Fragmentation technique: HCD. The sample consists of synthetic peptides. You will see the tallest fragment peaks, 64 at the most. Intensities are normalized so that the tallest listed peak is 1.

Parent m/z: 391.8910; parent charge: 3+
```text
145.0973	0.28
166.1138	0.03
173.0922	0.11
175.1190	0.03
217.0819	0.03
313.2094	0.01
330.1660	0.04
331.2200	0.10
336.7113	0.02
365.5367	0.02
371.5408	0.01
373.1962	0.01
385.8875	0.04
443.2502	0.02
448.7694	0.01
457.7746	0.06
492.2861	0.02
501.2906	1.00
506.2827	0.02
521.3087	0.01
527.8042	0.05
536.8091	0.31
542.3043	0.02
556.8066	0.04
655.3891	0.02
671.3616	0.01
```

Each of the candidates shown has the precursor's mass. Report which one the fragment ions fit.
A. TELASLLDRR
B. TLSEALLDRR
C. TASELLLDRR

C, peptide TASELLLDRR. Totals of matched b and y ions: 5 for A, 5 for B and 8 for C.

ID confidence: firm, 99%
Assigned peaks: 175.1190 is y1; 331.2200 is y2; 166.1138 is y2(2+); 336.7113 is y5(2+); 457.7746 is y7(2+); 501.2906 is y8(2+); 536.8091 is y9(2+); 173.0922 is b2; 313.2094 is y2-18; 542.3043 is y4-17; 655.3891 is y5-17; 448.7694 is y7-18(2+); 492.2861 is y8-18(2+); 527.8042 is y9-18(2+); 145.0973 is a2; 385.8875 is precursor-18(3+); 217.0819 is int. SE; 330.1660 is int. SEL; 443.2502 is int. SELL